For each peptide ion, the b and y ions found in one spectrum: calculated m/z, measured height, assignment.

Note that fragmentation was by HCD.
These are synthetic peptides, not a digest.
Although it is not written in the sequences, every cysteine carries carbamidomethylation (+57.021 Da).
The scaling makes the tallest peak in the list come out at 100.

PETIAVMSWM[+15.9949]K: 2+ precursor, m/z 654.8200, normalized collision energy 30
147.11 39 y1
227.10 100 b2
294.15 23 y2
328.15 84 b3
399.19 5 y6^2
441.23 14 b4
480.23 17 y3
512.27 18 b5
567.26 25 y4
611.34 11 b6
698.30 37 y5
797.37 35 y6
868.41 61 y7
981.49 23 y8
1082.54 50 y9
1211.58 19 y10

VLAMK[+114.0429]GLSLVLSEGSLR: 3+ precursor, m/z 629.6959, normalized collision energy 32
175.12 7 y1
213.16 28 b2
284.20 10 b3
288.20 3 y2
324.67 3 y6^2
375.24 3 y3
414.24 2 b7^2
415.24 4 b4
432.26 31 y4
514.30 4 b9^2
561.30 26 y5
648.33 100 y6
657.38 5 b5
728.42 2 b13^2
736.93 7 y13^2
761.42 82 y7
827.48 4 b7
860.48 28 y8
894.51 2 y16^2
914.51 17 b8
973.57 7 y9
1027.60 21 b9
1060.60 14 y10
1126.67 10 b10
1230.71 11 y12

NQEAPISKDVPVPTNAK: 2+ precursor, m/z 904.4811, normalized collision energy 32
147.11 3 y1
218.15 7 y2
243.11 50 b2
332.19 10 y3
372.15 55 b3
433.24 3 y4
443.19 27 b4
530.29 100 y5
540.24 3 b5
629.36 3 y6
653.33 3 b6
683.39 27 y13^2
718.91 17 y14^2
726.41 55 y7
783.43 8 y15^2
825.48 15 y8
940.51 13 y9
983.48 13 b9
1068.60 8 y10
1082.55 22 b10
1155.64 18 y11
1179.60 3 b11
1268.72 3 y12
1278.67 22 b12
1365.77 57 y13
1436.81 10 y14
1565.85 3 y15

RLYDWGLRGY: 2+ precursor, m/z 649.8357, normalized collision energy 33
182.08 10 y1
239.10 8 y2
270.19 2 b2
395.20 2 y3
433.26 5 b3
508.29 2 y4
530.79 20 b8^2
548.28 100 b4
559.30 3 b9^2
565.31 5 y5
734.36 7 b5
751.39 98 y6
791.38 14 b6
866.42 7 y7
904.47 10 b7
1029.48 11 y8
1142.56 12 y9

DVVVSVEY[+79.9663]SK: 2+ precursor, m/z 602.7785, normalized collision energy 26
147.11 8 y1
215.10 56 b2
314.17 63 b3
413.24 12 b4
446.20 2 y7^2
477.17 11 y3
495.73 8 y8^2
500.27 3 b5
606.22 14 y4
705.29 16 y5
792.32 100 y6
891.39 67 y7
990.45 28 y8

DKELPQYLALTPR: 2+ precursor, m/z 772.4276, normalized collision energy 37
175.12 3 y1
244.13 15 b2
272.17 7 y2
373.17 27 b3
373.22 4 y3
486.26 9 b4
529.80 3 y9^2
557.34 9 y5
670.42 8 y6
833.49 12 y7
961.55 7 y8
1058.60 100 y9
1171.68 12 y10
1300.73 9 y11

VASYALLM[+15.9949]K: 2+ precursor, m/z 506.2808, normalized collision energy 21
147.11 3 y1
171.11 50 b2
258.14 10 b3
294.15 3 y2
407.23 7 y3
421.23 14 y7^2
456.75 3 y8^2
492.25 2 b5
520.32 10 y4
591.35 23 y5
605.33 2 b6
754.42 18 y6
841.45 100 y7
912.49 24 y8

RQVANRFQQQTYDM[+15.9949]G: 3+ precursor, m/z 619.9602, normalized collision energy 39
223.07 34 y2
285.17 10 b2
338.10 13 y3
363.21 24 b6^2
384.24 15 b3
436.75 8 b7^2
455.27 10 b4
500.78 42 b8^2
564.80 54 b9^2
569.32 10 b5
628.83 50 b10^2
679.36 41 b11^2
760.89 18 b12^2
818.40 100 b13^2